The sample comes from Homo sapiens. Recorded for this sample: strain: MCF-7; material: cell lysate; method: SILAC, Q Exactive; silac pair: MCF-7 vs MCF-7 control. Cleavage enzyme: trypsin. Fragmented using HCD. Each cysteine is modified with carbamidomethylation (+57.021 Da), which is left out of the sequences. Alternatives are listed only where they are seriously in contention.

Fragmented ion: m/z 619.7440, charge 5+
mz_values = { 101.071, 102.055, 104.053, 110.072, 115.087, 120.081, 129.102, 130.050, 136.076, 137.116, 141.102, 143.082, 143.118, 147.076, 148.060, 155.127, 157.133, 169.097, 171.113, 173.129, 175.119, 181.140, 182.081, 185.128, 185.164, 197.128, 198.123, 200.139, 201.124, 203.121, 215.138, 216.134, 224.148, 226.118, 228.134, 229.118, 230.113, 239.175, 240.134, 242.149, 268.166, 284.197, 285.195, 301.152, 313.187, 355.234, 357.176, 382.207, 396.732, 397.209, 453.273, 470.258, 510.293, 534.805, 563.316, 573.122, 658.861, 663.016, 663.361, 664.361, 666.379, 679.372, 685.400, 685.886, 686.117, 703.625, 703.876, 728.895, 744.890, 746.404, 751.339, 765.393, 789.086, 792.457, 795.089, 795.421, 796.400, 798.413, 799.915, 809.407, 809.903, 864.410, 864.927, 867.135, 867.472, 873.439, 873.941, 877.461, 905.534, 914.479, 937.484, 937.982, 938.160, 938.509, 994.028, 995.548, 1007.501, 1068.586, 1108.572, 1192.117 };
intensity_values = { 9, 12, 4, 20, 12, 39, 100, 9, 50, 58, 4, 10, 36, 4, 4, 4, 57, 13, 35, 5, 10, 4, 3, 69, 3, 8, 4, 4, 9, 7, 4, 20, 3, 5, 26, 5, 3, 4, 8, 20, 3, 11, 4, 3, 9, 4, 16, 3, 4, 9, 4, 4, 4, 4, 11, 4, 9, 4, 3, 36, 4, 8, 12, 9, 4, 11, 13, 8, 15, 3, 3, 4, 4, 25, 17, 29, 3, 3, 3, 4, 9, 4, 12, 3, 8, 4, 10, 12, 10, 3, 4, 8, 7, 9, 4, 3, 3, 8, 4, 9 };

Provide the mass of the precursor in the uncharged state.
(m/z − 1.00728) × 5 = 3093.684 Da.

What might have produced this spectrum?
IAVAAASKPAVEIKQEGDTFYIKTSTTVR, probability 99%

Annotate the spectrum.
185.13: b2 | 157.13: a2 | 136.08: imm Y | 120.08: imm F | 664.36: y6 | 795.42: y21+++ iso1 | 792.46: y7 | 242.15: internal AVA | 795.09: y21+++ | 744.89: y13++ | 864.93: y15-NH3++ | 102.06: imm E | 563.32: y5 | 284.20: b3 | 905.53: y8 | 175.12: y1 | 658.86: y11++ | 397.21: internal PAVE | 313.19: internal SKP | 101.07: imm Q | 1192.12: y21++ | 937.98: y16++ iso1 | 396.73: y7++ | 510.29: internal PAVEI | 809.41: y14++ | 873.44: y15++ | 663.02: y17+++ | 937.48: y16++ | 534.81: y9++ | 355.23: b4 | 453.27: y8++ | 994.03: y17++ | 301.15: internal AAAS | 230.11: internal AAS | 268.17: internal PAV

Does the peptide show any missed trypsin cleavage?
Number missed: 2, directly after K14 and K23.

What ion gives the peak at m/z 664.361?
The peak at m/z 664.361 is the ion y6, which here means the last 6 residues (TSTTVR), charge 1+.

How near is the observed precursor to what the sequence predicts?
The error is +4.1 ppm relative to the theoretical m/z of 619.7415.

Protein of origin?
Cellular retinoic acid-binding protein 2 (CRABP2, P29373), residues 32 to 60.